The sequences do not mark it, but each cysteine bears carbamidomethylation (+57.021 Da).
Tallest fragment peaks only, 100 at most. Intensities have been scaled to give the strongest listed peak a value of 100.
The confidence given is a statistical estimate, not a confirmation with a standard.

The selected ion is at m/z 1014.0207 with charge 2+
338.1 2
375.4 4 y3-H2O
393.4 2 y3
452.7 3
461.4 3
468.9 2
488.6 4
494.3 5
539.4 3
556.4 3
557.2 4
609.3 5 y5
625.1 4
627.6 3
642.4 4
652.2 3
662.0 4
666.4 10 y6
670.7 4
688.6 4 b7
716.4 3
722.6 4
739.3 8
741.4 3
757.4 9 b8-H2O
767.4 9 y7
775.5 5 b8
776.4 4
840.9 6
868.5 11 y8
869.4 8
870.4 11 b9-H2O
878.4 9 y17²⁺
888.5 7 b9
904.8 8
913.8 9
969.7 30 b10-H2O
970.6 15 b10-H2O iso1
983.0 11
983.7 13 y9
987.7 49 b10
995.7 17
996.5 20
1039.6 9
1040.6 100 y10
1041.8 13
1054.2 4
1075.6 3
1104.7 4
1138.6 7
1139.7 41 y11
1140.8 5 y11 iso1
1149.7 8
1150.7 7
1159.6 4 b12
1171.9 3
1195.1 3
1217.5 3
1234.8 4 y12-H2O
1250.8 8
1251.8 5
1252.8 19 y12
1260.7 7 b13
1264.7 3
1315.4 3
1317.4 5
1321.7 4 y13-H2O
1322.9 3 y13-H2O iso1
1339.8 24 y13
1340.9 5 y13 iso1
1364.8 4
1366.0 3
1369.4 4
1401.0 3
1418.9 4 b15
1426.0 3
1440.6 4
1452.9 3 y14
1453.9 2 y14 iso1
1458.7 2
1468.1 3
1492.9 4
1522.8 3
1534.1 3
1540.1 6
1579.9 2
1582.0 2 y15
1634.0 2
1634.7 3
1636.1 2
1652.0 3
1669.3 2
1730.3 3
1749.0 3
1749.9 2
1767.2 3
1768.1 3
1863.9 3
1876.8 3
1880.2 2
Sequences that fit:
1. SALSSELSLVGDTTGDTLEK[Label:2H(4)] (confidence 0.99)
PTMs: a SILAC label on K20
Protein match: CREB-binding protein (CREBBP, Q92793)
Taxon: Homo sapiens
Measured neutral mass: 2026.027 Da
Order taken from the database: S1-L3, D16-T17, L18-K20

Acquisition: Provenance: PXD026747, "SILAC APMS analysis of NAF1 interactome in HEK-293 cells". Sample from Homo sapiens. Affinity purification of GFP-tagged H/ACA RNP proteins (NAF1, NHP2, GAR1) from inducible HEK293 cells with SILAC labelling against control cells without the tagged protein. The aim is to map the interactome and the assembly intermediates of box H/ACA RNPs. Sample details: strain: Flp-In T-REx 293; material: cells; time: 3 h induction. Enzyme used for proteolysis: trypsin. Instrument used: LTQ Orbitrap Elite. MS2 resolution: low (0.5 m/z tolerance).